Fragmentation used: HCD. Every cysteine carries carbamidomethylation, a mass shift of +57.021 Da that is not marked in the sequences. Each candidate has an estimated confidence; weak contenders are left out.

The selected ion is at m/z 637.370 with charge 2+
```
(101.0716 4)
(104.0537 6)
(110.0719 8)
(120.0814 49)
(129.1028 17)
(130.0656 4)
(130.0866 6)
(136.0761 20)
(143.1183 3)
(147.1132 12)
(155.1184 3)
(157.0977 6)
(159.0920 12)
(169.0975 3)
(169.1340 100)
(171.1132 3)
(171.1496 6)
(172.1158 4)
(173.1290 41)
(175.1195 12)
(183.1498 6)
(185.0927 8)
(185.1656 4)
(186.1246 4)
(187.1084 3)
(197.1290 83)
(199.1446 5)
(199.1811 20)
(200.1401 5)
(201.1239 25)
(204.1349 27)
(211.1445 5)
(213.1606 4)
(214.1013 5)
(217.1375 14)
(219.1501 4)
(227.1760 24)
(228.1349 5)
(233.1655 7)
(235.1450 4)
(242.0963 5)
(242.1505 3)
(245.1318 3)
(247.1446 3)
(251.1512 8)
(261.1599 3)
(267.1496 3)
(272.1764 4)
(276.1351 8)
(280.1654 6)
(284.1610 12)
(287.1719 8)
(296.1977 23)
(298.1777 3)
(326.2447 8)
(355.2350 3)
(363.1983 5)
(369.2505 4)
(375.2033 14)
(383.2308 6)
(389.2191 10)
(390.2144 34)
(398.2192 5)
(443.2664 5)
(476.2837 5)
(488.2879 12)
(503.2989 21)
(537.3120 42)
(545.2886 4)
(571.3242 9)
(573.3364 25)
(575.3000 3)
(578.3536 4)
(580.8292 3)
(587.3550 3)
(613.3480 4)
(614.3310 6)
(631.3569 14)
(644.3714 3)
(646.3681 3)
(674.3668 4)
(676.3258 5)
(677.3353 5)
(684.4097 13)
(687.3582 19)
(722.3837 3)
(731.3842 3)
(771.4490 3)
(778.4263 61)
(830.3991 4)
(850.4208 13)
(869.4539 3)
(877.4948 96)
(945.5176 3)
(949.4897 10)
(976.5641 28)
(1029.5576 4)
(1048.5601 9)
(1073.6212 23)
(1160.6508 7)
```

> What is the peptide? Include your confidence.
  ISPVVFQLWGK (confidence 99%)

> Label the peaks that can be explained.
| m/z | ion |
|---|---|
| 101.0716 | Imm-Q |
| 120.0814 | Imm-F |
| 129.1028 | y1-H2O+ |
| 130.0866 | y1-NH3+ |
| 147.1132 | y1+ |
| 157.0977 | int. SP-CO |
| 159.0920 | Imm-W |
| 169.1340 | int. PV-CO |
| 171.1496 | int. VV-CO |
| 173.1290 | a2+ |
| 185.0927 | int. SP |
| 186.1246 | y2-H2O+ |
| 187.1084 | y2-NH3+ |
| 197.1290 | int. PV |
| 199.1446 | int. VV |
| 201.1239 | b2+ |
| 204.1349 | y2+ |
| 219.1501 | int. VF-CO |
| 242.1505 | int. QL |
| 247.1446 | int. VF |
| 276.1351 | int. FQ |
| 280.1654 | b3-H2O+ |
| 284.1610 | int. SPV |
| 296.1977 | int. PVV |
| 298.1777 | b3+ |
| 375.2033 | int. VFQ |
| 383.2308 | int. SPVV |
| 389.2191 | int. FQL |
| 390.2144 | y3+ |
| 443.2664 | int. PVVF |
| 488.2879 | int. VFQL |
| 503.2989 | y4+ |
| 537.3120 | y9++ |
| 571.3242 | int. PVVFQ |
| 575.3000 | int. FQLW |
| 580.8292 | y10++ |
| 614.3310 | y5-NH3+ |
| 631.3569 | y5+ |
| 684.4097 | int. PVVFQL |
| 771.4490 | b7+ |
| 778.4263 | y6+ |
| 877.4948 | y7+ |
| 976.5641 | y8+ |
| 1073.6212 | y9+ |
| 1160.6508 | y10+ |

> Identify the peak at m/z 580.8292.
The peak at m/z 580.8292 comes from y10++, that is, the last 10 residues (SPVVFQLWGK), charge 2+.